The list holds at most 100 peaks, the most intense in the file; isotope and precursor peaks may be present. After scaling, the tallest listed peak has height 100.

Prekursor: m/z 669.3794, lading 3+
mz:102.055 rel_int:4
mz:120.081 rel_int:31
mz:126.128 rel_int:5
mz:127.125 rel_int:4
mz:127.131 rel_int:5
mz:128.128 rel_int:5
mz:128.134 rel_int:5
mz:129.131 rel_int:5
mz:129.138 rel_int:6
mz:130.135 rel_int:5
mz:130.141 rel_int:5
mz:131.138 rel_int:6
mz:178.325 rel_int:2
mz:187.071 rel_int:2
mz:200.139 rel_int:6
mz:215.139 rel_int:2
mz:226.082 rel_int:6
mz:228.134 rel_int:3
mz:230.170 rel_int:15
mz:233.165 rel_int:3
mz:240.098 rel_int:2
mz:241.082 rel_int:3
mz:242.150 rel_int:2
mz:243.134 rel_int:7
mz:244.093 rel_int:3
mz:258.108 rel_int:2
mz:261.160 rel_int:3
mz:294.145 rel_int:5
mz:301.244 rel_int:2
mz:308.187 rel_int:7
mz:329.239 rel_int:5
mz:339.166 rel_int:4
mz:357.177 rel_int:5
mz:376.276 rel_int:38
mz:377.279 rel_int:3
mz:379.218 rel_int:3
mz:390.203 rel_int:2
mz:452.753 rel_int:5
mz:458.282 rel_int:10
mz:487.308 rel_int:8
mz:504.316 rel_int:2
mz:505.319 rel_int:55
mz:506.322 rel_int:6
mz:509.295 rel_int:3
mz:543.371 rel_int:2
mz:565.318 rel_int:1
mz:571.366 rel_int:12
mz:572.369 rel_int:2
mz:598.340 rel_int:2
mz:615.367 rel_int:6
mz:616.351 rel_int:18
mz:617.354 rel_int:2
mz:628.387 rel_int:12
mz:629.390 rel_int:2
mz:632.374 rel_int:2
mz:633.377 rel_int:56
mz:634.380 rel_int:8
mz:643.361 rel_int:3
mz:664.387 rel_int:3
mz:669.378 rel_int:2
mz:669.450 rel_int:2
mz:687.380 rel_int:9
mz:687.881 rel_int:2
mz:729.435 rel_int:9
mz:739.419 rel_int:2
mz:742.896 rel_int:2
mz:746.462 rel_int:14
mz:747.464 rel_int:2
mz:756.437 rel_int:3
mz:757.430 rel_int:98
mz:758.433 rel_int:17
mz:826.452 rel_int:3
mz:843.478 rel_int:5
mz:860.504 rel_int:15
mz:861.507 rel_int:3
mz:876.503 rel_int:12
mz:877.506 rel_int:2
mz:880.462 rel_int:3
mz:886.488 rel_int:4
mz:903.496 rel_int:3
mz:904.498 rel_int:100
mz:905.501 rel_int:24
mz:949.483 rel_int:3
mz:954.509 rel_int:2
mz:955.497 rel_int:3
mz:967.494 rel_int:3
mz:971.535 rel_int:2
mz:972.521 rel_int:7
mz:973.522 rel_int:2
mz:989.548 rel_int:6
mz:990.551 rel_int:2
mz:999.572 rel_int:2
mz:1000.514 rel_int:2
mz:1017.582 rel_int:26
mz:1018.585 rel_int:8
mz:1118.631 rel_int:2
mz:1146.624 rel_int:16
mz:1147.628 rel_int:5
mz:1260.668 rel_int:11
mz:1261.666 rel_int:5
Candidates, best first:
1. (+229.16)-VQ(+0.98)LGEFLENLQEK(+229.16) (99%)
PTMs: a TMT 6/10/11-plex tag on the N-terminus, deamidation on Q2 and a TMT 6/10/11-plex tag on K13
Mass error: +1.3 ppm
Backbone bonds with an ion: 12 of 12
Protein's organism: Mus musculus
Neutral mass: 2005.116 Da
Order not fixed by the main ion series: none
Peak identities: E immonium 102.055, F immonium 120.081, tag reporter 126.128, tag reporter 127.125, tag reporter 127.131, tag reporter 128.128, tag reporter 128.134, tag reporter 129.131, tag reporter 129.138, tag reporter 130.135, tag reporter 130.141, tag reporter 131.138, internal GE 187.071, internal NL-CO 200.139, internal Q(+0.98)L-CO 215.139, internal EN-H2O 226.082, internal NL 228.134, intact tag 230.170, internal FL-CO 233.165, internal QE-H2O 240.098, internal LQ 242.150, internal Q(+0.98)L 243.134, internal EN 244.093, internal QE 258.108, internal FL 261.160, a1 301.244, y3-H2O^2 308.187, b1 329.239, internal LEN-H2O 339.166, internal LEN 357.177, y1 376.276, y1 M+1 377.279, internal EFL 390.203, b2 458.282, y2-H2O 487.308, y2 505.319, y2 M+1 506.322, a3 543.371, b3 571.366, b3 M+1 572.369, y3-H2O 615.367, y3-NH3 616.351, y3-NH3 M+1 617.354, b4 628.387, b4 M+1 629.390, y3 633.377, y3 M+1 634.380, precursor^3 669.378, y4-NH3 729.435, b5-H2O 739.419, y4 746.462, y4 M+1 747.464, b5 757.430, b5 M+1 758.433, y5-NH3 843.478, y5 860.504, y5 M+1 861.507, a6 876.503, a6 M+1 877.506, b6-H2O 886.488, b6 904.498, b6 M+1 905.501, y6-H2O 971.535, y6-NH3 972.521, y6-NH3 M+1 973.522, y6 989.548, y6 M+1 990.551, b7-H2O 999.572, b7 1017.582, b7 M+1 1018.585, a8 1118.631, b8 1146.624, b8 M+1 1147.628, b9 1260.668, b9 M+1 1261.666

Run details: The material is from Mus musculus. The sample: strain: C57BL/6J; material: quadriceps muscle; extract: TiO2 phosphopeptide enrichment (acetyl-lysine flow-through); sex: male; mixed groups: young, aged, aged + Corylin, pooled reference. The proteins were cleaved with trypsin. Data acquired on Orbitrap Fusion Lumos.